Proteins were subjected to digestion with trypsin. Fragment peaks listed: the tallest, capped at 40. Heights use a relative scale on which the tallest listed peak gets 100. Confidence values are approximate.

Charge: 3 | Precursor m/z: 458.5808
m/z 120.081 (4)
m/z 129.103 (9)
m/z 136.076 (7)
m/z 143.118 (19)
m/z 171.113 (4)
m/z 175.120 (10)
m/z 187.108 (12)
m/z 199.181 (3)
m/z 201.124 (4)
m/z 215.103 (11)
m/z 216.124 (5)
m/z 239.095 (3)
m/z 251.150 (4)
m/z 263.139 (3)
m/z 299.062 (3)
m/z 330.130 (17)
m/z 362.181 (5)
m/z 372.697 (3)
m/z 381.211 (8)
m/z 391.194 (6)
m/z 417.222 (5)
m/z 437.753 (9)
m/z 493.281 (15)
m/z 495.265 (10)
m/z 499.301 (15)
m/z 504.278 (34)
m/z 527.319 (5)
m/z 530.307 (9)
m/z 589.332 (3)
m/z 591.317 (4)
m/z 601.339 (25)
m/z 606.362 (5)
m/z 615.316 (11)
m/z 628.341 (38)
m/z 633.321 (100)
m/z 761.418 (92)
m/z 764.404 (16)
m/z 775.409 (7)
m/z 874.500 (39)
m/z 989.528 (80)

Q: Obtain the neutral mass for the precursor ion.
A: 1372.721 Da, calculated as (m/z − 1.00728) × 3.

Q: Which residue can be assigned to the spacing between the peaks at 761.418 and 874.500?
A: That is a gap of 113.082, so it matches leucine or isoleucine (L/I) (residue mass 113.084).

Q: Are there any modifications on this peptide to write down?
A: No, there is none to report.

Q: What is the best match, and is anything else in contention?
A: AVDVDLKELTDR, confident

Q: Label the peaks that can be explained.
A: 143.118 -> a2 | 171.113 -> b2 | 175.120 -> y1 | 187.108 -> internal VD-CO | 215.103 -> internal VD | 330.130 -> internal DVD | 372.697 -> y6-NH3++ | 381.211 -> y6++ | 391.194 -> y3 | 437.753 -> y7++ | 495.265 -> y8++ | 504.278 -> y4 | 615.316 -> y5-H2O | 633.321 -> y5 | 761.418 -> y6 | 874.500 -> y7 | 989.528 -> y8
Probably mixed in: HLEIIYAINQR (3+, m/z 457.26): 251.150 -> b2 | 417.222 -> y3 | 530.307 -> y4 | 601.339 -> y5 | 606.362 -> b5 | 764.404 -> y6